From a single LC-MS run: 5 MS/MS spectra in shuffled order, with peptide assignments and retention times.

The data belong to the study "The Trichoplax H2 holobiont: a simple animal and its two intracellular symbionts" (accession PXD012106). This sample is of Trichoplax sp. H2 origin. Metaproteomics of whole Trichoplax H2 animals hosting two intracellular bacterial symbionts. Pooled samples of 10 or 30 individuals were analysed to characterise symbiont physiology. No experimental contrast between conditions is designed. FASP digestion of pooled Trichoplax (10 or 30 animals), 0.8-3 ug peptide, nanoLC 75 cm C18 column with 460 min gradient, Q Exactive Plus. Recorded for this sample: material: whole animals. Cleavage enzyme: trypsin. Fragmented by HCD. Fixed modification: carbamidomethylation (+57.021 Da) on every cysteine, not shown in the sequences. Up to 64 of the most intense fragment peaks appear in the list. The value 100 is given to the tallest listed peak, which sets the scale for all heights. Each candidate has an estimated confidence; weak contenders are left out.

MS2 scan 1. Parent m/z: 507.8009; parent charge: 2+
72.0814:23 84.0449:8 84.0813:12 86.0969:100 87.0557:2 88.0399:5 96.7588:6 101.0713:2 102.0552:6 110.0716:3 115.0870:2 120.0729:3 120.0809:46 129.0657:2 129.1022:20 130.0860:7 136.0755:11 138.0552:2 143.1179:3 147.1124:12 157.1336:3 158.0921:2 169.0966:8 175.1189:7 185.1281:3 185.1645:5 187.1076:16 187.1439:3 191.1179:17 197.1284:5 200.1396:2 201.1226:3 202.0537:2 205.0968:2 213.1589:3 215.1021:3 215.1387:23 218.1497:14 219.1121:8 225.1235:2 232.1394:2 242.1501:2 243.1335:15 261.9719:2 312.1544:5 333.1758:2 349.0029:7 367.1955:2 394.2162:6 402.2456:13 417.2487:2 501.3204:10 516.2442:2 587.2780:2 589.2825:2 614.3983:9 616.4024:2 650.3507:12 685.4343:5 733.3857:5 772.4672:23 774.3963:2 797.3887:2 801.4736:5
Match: LESALVGIGR
P(correct): 99%
Fragment matches: 72.0814 imm V, 84.0449 imm E-H2O, 86.0969 imm L/I, 102.0552 imm E, 157.1336 int. AL-CO, 158.0921 y1-NH3, 175.1189 y1, 185.1281 int. AL, 185.1645 int. LV-CO, 213.1589 int. LV, 215.1387 a2, 225.1235 b2-H2O, 232.1394 y2, 243.1335 b2, 312.1544 b3-H2O, 402.2456 y4, 614.3983 y6, 685.4343 y7, 772.4672 y8
RT: 157.8 min

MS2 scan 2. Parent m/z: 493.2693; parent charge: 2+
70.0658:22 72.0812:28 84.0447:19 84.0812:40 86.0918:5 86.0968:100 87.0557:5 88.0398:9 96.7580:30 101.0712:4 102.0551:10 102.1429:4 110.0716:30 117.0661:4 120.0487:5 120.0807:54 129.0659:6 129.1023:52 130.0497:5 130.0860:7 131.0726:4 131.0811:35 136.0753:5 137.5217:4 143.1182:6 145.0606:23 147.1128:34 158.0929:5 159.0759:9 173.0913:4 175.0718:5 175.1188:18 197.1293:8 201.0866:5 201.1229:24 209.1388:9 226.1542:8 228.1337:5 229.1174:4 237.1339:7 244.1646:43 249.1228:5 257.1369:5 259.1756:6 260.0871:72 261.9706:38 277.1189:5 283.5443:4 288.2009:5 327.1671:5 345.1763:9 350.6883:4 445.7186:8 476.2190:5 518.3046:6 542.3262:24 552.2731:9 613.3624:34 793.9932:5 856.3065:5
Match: SGDIAAVQPK
P(correct): 99%
Fragment matches: 70.0658 imm P, 72.0812 imm V, 84.0447 imm Q-NH3, 84.0812 imm K-NH3, 86.0968 imm L/I, 88.0398 imm D, 101.0712 imm Q, 117.0661 a2, 129.1023 y1-H2O, 130.0860 y1-NH3, 145.0606 b2, 147.1128 y1, 201.1229 int. DI-CO, 226.1542 y2-H2O, 228.1337 int. VQ, 229.1174 int. DI, 244.1646 y2, 260.0871 b3, 542.3262 y5, 613.3624 y6
RT: 66.2 min

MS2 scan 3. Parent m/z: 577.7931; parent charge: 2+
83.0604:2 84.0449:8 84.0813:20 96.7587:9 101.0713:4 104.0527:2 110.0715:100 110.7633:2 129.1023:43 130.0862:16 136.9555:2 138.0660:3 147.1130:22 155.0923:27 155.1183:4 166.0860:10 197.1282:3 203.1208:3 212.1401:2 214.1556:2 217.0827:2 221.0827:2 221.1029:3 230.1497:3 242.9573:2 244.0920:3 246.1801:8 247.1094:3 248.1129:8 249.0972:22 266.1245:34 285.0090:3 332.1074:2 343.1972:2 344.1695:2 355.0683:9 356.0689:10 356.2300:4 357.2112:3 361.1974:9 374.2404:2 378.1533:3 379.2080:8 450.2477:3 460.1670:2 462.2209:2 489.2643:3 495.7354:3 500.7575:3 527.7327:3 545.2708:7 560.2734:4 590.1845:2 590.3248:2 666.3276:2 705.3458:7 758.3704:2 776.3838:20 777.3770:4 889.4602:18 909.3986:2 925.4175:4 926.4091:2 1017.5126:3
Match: HQIASEDQVK
P(correct): 99%
Fragment matches: 84.0449 imm E-H2O, 84.0813 imm K-NH3, 101.0713 imm Q, 110.0715 imm H, 129.1023 y1-H2O, 130.0862 y1-NH3, 147.1130 y1, 217.0827 int. SE, 244.0920 int. DQ, 246.1801 y2, 248.1129 b2-H2O, 249.0972 b2-NH3, 266.1245 b2, 332.1074 int. SED, 344.1695 y6-H2O++, 356.2300 y3-H2O, 357.2112 y3-NH3, 361.1974 b3-H2O, 374.2404 y3, 379.2080 b3, 450.2477 b4, 460.1670 int. SEDQ, 489.2643 y4, 495.7354 b9-H2O++, 500.7575 y9-NH3++, 666.3276 b6, 705.3458 y6, 758.3704 y7-H2O, 776.3838 y7, 889.4602 y8, 909.3986 b8, 1017.5126 y9
RT: 39.2 min

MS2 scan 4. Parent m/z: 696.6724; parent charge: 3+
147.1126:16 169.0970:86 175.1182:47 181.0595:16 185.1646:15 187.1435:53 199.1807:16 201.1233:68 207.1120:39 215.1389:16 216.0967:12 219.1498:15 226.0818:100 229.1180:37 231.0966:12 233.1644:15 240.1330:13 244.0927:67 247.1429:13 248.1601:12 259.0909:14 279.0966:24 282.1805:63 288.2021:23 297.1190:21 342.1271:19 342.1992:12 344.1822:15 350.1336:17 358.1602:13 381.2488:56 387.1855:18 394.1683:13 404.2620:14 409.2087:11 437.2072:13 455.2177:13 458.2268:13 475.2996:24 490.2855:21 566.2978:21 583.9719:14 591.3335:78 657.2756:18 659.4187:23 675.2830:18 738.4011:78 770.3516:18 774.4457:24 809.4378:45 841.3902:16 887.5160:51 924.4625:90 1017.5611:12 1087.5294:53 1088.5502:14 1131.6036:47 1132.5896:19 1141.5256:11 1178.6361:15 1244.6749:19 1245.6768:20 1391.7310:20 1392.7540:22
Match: EETLSDLAAAYDAFTELTK
P(correct): 99%
Fragment matches: 147.1126 y1, 231.0966 a2, 248.1601 y2, 259.0909 b2, 342.1271 b3-H2O, 344.1822 int. ETL, 350.1336 int. AYD, 387.1855 int. SDLA, 490.2855 y4, 591.3335 y5, 657.2756 b6-H2O, 675.2830 b6, 738.4011 y6, 770.3516 b7-H2O, 809.4378 y7, 841.3902 b8-H2O, 924.4625 y8, 1087.5294 y9
Likely interfering peptide: ENAPAIVFIDEIDAIATKR/3 at m/z 696.05, with 175.1182 y1, 244.0927 b2, 404.2620 y3, 475.2996 y4, 659.4187 y6, 774.4457 y7, 1131.6036 y10, 1244.6749 y11
RT: 406.4 min

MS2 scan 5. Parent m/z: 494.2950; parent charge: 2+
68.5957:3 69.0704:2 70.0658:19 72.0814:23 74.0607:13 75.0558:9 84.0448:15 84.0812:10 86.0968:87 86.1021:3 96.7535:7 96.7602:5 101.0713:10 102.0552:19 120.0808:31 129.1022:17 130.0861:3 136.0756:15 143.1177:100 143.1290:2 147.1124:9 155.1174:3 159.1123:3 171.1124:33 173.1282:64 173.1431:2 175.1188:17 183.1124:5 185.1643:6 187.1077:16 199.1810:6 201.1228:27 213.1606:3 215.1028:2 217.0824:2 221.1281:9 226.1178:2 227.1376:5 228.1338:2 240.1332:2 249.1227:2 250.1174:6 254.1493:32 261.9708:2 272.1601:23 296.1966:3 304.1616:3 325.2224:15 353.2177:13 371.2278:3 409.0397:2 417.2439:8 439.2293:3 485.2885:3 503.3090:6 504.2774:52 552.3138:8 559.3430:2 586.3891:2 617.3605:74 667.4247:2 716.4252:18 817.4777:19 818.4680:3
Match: GITVLSLER
P(correct): 99%
Fragment matches: 72.0814 imm V, 74.0607 imm T, 84.0448 imm E-H2O, 86.0968 imm L/I, 102.0552 imm E, 143.1177 a2, 171.1124 b2, 173.1282 int. TV-CO, 175.1188 y1, 183.1124 int. TV-H2O, 185.1643 int. VL-CO, 201.1228 int. TV, 213.1606 int. VL, 254.1493 b3-H2O, 272.1601 b3, 304.1616 y2, 353.2177 b4-H2O, 371.2278 b4, 417.2439 y3, 485.2885 p-H2O++, 504.2774 y4, 617.3605 y5, 716.4252 y6, 817.4777 y7
RT: 184.8 min